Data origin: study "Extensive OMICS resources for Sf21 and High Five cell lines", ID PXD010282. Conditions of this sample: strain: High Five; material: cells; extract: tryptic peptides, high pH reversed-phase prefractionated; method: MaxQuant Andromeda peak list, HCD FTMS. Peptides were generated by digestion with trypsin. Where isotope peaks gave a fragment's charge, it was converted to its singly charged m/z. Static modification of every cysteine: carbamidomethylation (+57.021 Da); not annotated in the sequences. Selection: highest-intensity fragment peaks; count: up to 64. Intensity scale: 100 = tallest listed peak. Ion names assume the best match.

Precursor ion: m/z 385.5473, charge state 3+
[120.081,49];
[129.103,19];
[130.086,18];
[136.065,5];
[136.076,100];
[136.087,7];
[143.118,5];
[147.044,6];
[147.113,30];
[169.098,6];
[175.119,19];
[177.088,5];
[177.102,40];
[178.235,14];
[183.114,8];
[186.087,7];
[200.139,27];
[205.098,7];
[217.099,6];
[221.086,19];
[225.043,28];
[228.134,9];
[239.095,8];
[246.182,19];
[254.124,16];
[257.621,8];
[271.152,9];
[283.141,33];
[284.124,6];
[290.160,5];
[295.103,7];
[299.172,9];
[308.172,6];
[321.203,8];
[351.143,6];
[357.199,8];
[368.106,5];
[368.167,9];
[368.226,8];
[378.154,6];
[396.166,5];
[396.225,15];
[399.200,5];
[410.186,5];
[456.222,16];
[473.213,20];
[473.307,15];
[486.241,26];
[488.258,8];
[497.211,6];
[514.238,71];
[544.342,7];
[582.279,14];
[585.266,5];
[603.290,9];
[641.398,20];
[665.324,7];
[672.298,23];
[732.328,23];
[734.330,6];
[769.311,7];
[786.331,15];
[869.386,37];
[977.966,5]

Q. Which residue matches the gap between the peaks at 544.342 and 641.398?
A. With a residue mass of 97.053, proline (P) matches the gap of 97.056.

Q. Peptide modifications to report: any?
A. No, none to report.

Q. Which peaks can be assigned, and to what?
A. 147.113: y1 +K | 246.182: y2 +V | 473.307: y4 +NI | 544.342: y5 +A | 641.398: y6 +P | 321.203: y6^2+ | 271.152: b2 +NR | 514.238: b4 +NE | 257.621: b4^2+ | 129.103: y1-H2O | 130.086: y1-NH3 | 254.124: b2-NH3 | 368.167: b3-NH3 | 497.211: b4-NH3 | 357.199: a3 | 486.241: a4 | 283.141: int. PAN | 299.172: int. ANI | 396.225: int. PANI

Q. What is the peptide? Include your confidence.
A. NRNEPANIVK, 99%

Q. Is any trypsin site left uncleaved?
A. Uncut after R2; total 1.